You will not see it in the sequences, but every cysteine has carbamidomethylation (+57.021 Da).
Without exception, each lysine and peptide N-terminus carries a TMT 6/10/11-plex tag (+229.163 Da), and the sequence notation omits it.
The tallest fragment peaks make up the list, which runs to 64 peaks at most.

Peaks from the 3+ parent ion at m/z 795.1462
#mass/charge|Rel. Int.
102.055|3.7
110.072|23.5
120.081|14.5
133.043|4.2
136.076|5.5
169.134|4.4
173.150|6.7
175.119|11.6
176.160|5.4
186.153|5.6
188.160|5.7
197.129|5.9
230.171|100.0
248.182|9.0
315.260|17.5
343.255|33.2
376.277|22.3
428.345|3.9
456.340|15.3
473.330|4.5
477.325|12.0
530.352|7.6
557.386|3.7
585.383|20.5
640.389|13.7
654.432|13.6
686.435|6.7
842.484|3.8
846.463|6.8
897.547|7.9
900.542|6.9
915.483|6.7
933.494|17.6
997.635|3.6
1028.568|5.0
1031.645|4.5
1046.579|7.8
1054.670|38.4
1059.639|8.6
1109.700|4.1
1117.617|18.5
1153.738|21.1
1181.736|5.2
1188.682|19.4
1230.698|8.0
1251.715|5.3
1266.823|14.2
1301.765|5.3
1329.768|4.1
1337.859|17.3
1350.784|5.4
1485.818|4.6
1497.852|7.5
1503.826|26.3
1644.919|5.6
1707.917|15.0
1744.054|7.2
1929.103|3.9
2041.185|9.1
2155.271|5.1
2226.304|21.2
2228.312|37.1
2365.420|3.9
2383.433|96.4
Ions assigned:
  102.055 immonium E
  133.043 immonium C(cam)
  136.076 immonium Y
  230.171 tag ion
  315.260 a1+
  343.255 b1+
  376.277 y1+
  428.345 a2+
  456.340 b2+
  477.325 y2+
  557.386 a3+
  585.383 b3+
  640.389 y3+
  686.435 b4+
  846.463 b5+
  915.483 b6-H2O+
  933.494 b6+
  1028.568 b7-H2O+
  1046.579 b7+
  1054.670 y5+
  1117.617 b8+
  1153.738 y6+
  1230.698 b9+
  1266.823 y7+
  1329.768 b10+
  1337.859 y8+
  1744.054 b12+
  2041.185 y14+
  2383.433 precursor+
Potential peptides:
* LLETCSIALVGKYTK | 99%
Precursor error: +0.1 ppm
Backbone bonds with an ion: 13 of 14
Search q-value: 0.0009
Species: Homo sapiens
Precursor neutral mass: 2382.417 Da
Stretches of unproven order: G11-K12

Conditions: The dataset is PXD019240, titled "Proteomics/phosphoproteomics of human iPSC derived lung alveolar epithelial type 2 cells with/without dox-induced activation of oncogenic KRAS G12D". The sample was taken from Homo sapiens. The sample: strain: iPSC line with NKX2-1 GFP and SFTPC tdTomato reporters; material: iPSC-derived alveolar epithelial type 2 cells; genotype: doxycycline-inducible KRAS G12D in AAVS1; extract: whole proteome; tmt mix: doxycycline vs vehicle. Peptides were generated by digestion with trypsin. Analysis was carried out on Q Exactive HF-X. Fragment m/z values are singly charged equivalents where a charge could be assigned, and as recorded otherwise.